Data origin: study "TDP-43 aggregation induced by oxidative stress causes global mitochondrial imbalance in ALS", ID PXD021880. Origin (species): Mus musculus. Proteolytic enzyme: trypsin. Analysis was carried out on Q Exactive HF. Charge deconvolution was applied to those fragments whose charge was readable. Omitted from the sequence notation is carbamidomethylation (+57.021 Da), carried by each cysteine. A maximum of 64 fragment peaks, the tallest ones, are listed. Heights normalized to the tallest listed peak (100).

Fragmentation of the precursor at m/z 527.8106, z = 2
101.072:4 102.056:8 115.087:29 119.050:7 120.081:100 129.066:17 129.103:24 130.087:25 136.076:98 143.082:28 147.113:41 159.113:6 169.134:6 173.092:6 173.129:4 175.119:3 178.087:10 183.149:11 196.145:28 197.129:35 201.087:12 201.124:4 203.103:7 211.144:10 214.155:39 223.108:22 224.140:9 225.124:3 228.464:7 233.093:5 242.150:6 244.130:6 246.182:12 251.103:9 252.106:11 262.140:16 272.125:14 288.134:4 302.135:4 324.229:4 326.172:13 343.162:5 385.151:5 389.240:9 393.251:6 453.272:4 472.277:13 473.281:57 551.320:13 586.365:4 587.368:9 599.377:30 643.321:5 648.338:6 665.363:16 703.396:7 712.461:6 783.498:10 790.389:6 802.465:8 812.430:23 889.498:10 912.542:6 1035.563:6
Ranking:
1. AAEALPILEK 99%
Mods: none
Calculated mass: 1053.6070 Da
Precursor error: -0.3 ppm
Explained intensity: 26%
Backbone bonds with an ion: 6 of 9
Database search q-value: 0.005
Source protein: Nucleolar protein 6 (Nol6, Q8R5K4)
Cleavage: one end was not made by the enzyme
Stretches of unproven order: P6-I7, L8-E9
Peaks accounted for: 147.113 y1 | 389.240 y3 | 599.377 y5 | 712.461 y6 | 783.498 y7 | 912.542 y8 | 143.082 b2 | 272.125 b3 | 343.162 b4 | 129.103 y1-18 | 130.087 y1-17 | 115.087 a2 | 244.130 a3 | 324.229 internal LPI | 453.272 internal PILE | 102.056 imm(E)